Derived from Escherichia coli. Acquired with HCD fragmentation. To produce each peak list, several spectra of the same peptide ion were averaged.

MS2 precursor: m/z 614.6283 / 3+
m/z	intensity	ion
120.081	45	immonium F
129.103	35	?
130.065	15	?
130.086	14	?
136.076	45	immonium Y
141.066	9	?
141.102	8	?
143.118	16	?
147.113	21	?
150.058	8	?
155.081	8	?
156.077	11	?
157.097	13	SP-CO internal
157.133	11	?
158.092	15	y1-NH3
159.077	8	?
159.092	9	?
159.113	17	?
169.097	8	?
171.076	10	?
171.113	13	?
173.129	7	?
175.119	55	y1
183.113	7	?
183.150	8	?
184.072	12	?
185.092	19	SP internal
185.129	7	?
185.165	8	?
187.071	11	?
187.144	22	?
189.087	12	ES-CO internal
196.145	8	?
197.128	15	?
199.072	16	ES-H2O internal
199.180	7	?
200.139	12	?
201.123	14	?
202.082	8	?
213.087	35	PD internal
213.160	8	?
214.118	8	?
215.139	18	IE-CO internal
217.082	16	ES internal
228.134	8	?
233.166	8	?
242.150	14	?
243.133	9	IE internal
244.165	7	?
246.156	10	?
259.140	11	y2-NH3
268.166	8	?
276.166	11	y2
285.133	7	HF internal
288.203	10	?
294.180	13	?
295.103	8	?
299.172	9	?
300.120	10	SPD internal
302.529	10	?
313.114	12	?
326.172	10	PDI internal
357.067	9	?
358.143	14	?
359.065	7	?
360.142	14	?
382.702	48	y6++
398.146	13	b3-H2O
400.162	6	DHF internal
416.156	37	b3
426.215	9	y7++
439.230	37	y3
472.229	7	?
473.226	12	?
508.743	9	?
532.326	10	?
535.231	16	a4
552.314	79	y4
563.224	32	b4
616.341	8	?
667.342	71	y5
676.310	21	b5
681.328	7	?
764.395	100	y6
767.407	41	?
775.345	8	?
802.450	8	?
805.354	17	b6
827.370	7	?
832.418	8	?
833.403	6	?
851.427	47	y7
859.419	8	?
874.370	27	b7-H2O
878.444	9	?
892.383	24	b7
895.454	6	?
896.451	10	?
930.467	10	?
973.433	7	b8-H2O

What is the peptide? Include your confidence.
YDHFIESVSPDIYTR
P(correct): 99%